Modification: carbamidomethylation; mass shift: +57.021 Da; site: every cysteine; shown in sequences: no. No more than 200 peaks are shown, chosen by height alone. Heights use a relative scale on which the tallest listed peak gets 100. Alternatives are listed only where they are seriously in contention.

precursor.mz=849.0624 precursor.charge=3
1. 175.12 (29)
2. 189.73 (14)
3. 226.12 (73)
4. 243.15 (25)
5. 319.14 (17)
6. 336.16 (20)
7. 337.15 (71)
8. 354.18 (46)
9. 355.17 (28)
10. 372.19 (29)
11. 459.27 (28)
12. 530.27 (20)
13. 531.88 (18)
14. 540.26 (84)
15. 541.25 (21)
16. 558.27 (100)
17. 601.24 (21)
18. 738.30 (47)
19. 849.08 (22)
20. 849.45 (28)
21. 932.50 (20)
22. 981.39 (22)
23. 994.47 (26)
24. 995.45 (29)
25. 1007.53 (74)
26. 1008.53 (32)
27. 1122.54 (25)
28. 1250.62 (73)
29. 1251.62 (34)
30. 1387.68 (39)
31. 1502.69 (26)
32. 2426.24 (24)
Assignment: ENKWPAWMDHGADGTGYGIGLNR (good)
Calculated monoisotopic mass: 2544.1604 Da
Precursor error: +1.9 ppm
Bonds covered: 9 of 22
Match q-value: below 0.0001
Observed mass: 2544.165 Da
Interpreted peaks: 175.12 -> y1 | 243.15 -> internal NK | 354.18 -> b3-H2O | 355.17 -> b6-NH3++ | 372.19 -> b3 | 459.27 -> y4 | 530.27 -> a4 | 540.26 -> b4-H2O | 541.25 -> internal WPAW | 558.27 -> b4 | 601.24 -> internal PAWMD | 738.30 -> internal PAWMDH | 932.50 -> y9-H2O | 994.47 -> y19++ | 1007.53 -> y10 | 1008.53 -> y10 iso1 | 1122.54 -> y11 | 1250.62 -> y13 | 1251.62 -> y13 iso1 | 1387.68 -> y14 | 1502.69 -> y15

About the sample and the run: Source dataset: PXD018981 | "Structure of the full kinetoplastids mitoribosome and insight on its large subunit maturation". Species in the dataset: Leishmania tarentolae and Trypanosoma cruzi cruzi. Cleaved with trypsin. Mass spectrometer used: Q Exactive.